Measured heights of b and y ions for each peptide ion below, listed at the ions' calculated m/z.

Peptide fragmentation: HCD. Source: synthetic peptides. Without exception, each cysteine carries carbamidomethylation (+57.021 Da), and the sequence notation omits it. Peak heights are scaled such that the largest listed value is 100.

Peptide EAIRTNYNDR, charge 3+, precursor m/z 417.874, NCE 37
175.119 (100) y1+, 201.087 (2) b2+, 290.146 (41) y2+, 404.189 (73) y3+, 469.726 (29) y7++,
526.268 (23) y8++, 561.786 (19) y9++, 567.252 (34) y4+, 571.320 (2) b5+, 681.295 (11) y5+,
685.363 (2) b6+, 782.343 (18) y6+

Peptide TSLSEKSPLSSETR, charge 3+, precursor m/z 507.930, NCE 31
175.119 (3) y1+, 189.087 (42) b2+, 246.624 (3) y4++, 276.167 (23) y2+, 290.140 (3) y5++,
302.171 (2) b3+, 367.190 (2) b7++, 389.203 (2) b4+, 395.209 (12) y7++, 405.209 (8) y3+,
415.716 (7) b8++, 438.725 (4) y8++, 472.258 (1) b9++, 492.241 (28) y4+, 502.772 (16) y9++,
567.293 (9) y10++, 579.273 (100) y5+, 610.810 (58) y11++, 646.341 (2) b6+, 667.352 (63) y12++,
674.336 (1) b13++, 692.357 (14) y6+, 710.868 (30) y13++, 733.373 (17) b7+, 789.410 (63) y7+,
830.425 (2) b8+, 876.442 (47) y8+, 943.509 (2) b9+, 1004.537 (7) y9+, 1133.580 (2) y10+,
1220.612 (2) y11+

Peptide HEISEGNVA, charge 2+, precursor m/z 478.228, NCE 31
189.123 (9) y2+, 267.109 (23) b2+, 380.193 (21) b3+, 467.225 (12) b4+, 596.267 (21) b5+,
653.289 (34) b6+, 767.332 (100) b7+

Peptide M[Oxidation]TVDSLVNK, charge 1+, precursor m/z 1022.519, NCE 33
147.113 (13) y1+, 249.090 (89) b2+, 261.156 (92) y2+, 348.159 (58) b3+, 360.224 (95) y3+,
463.186 (74) b4+, 473.308 (46) y4+, 550.218 (52) b5+, 560.340 (100) y5+, 663.302 (36) b6+,
675.367 (58) y6+, 762.370 (22) b7+, 774.436 (31) y7+, 875.483 (20) y8+

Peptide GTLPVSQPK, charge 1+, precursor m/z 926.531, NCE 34
147.113 (5) y1+, 244.166 (64) y2+, 272.160 (5) b3+, 369.213 (17) b4+, 372.224 (9) y3+,
459.256 (45) y4+, 468.282 (8) b5+, 555.314 (7) b6+, 655.377 (100) y6+, 683.372 (13) b7+,
768.461 (10) y7+

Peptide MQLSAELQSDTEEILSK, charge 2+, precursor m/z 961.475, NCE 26
147.113 (5) y1+, 234.145 (22) y2+, 260.106 (100) b2+, 347.229 (37) y3+, 373.190 (47) b3+,
460.222 (15) b4+, 460.313 (12) y4+, 531.260 (12) b5+, 589.356 (8) y5+, 660.302 (29) b6+,
718.398 (6) y6+, 731.867 (1) y13++, 773.386 (23) b7+, 819.446 (11) y7+, 831.925 (19) y15++,
895.955 (3) y16++, 901.445 (16) b8+, 934.473 (19) y8+, 988.477 (5) b9+, 1021.505 (74) y9+,
1103.504 (4) b10+, 1149.563 (61) y10+, 1262.647 (54) y11+, 1391.690 (36) y12+, 1462.727 (24) y13+,
1549.759 (32) y14+, 1575.721 (3) b14+, 1662.843 (12) y15+

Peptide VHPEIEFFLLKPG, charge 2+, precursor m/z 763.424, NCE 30
173.092 (37) y2+, 237.135 (100) b2+, 301.187 (13) y3+, 414.271 (2) y4+, 426.716 (2) b7++,
463.230 (3) b4+, 527.355 (2) y5+, 576.314 (2) b5+, 645.361 (3) y11++, 674.424 (2) y6+,
705.357 (5) b6+, 713.890 (3) y12++, 725.908 (2) b12++, 852.425 (10) b7+, 999.493 (18) b8+,
1063.619 (2) y9+, 1112.578 (24) b9+, 1225.662 (12) b10+, 1289.714 (34) y11+

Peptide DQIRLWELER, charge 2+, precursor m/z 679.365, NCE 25
175.119 (23) y1+, 244.093 (6) b2+, 304.162 (2) y2+, 357.177 (2) b3+, 417.246 (14) y3+,
513.278 (3) b4+, 546.288 (2) y4+, 557.822 (2) y8++, 621.851 (100) y9++, 626.362 (1) b5+,
732.367 (3) y5+, 812.441 (1) b6+, 845.452 (3) y6+, 941.484 (9) b7+, 1054.568 (2) b8+,
1183.611 (7) b9+

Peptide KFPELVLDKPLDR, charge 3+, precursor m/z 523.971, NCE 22
175.119 (4) y1+, 250.645 (2) y4++, 276.171 (15) b2+, 314.692 (6) y5++, 357.713 (1) b6++,
372.206 (1) y6++, 428.748 (2) y7++, 500.283 (14) y4+, 502.266 (1) b4+, 534.824 (3) y9++,
599.346 (2) y10++, 615.350 (2) b5+, 628.378 (2) y5+, 647.872 (100) y11++, 698.398 (6) b12++,
714.419 (4) b6+, 721.406 (44) y12++, 743.405 (3) y6+, 827.503 (2) b7+, 856.489 (2) y7+,
942.529 (5) b8+

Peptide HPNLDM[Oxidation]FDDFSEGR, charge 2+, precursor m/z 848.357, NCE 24
232.140 (6) y2+, 235.119 (57) b2+, 462.246 (1) b4+, 577.273 (4) b5+, 595.283 (16) y5+,
710.310 (12) y6+, 731.301 (1) y12++, 779.828 (100) y13++, 825.337 (2) y7+, 972.406 (1) y8+,
986.404 (4) b8+, 1101.431 (5) b9+, 1119.441 (8) y9+, 1234.468 (5) y10+, 1347.552 (4) y11+,
1461.595 (21) y12+, 1464.574 (1) b12+, 1558.648 (3) y13+

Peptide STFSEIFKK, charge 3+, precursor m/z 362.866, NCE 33
147.113 (58) y1+, 189.087 (62) b2+, 268.184 (3) y4++, 275.208 (80) y2+, 336.155 (3) b3+,
376.221 (13) y6++, 422.276 (89) y3+, 449.755 (5) y7++, 535.360 (57) y4+, 664.403 (37) y5+,
751.435 (100) y6+, 898.503 (4) y7+

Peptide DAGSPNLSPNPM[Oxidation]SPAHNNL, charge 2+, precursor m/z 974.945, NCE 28
187.071 (10) b2+, 244.093 (10) b3+, 246.145 (1) y2+, 331.125 (19) b4+, 360.188 (2) y3+,
428.178 (2) b5+, 497.247 (11) y4+, 542.221 (9) b6+, 568.284 (3) y5+, 604.280 (6) y11++,
647.796 (2) y12++, 655.305 (25) b7+, 665.337 (35) y6+, 704.338 (2) y13++, 742.337 (31) b8+,
752.369 (19) y7+, 761.359 (2) y14++, 809.886 (100) y15++, 853.402 (10) y16++, 881.912 (3) y17++,
899.404 (4) y8+, 953.432 (8) b10+, 996.457 (53) y9+, 1110.500 (8) y10+, 1207.552 (74) y11+,
1294.584 (30) y12+, 1407.669 (3) y13+, 1618.764 (2) y15+

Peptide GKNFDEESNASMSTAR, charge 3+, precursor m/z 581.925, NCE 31
175.119 (7) y1+, 186.124 (13) b2+, 246.156 (3) y2+, 283.142 (4) y5++, 300.167 (3) b3+,
347.204 (13) y3+, 410.677 (3) b7++, 434.236 (83) y4+, 447.235 (4) b4+, 454.193 (1) b8++,
546.733 (8) b10++, 562.262 (10) b5+, 565.276 (69) y5+, 652.308 (100) y6+, 691.305 (8) b6+,
723.345 (32) y7+, 785.328 (1) b15++, 820.347 (11) b7+, 837.388 (12) y8+, 907.379 (12) b8+,
924.420 (8) y9+, 1021.422 (11) b9+, 1092.459 (5) b10+, 1179.491 (3) b11+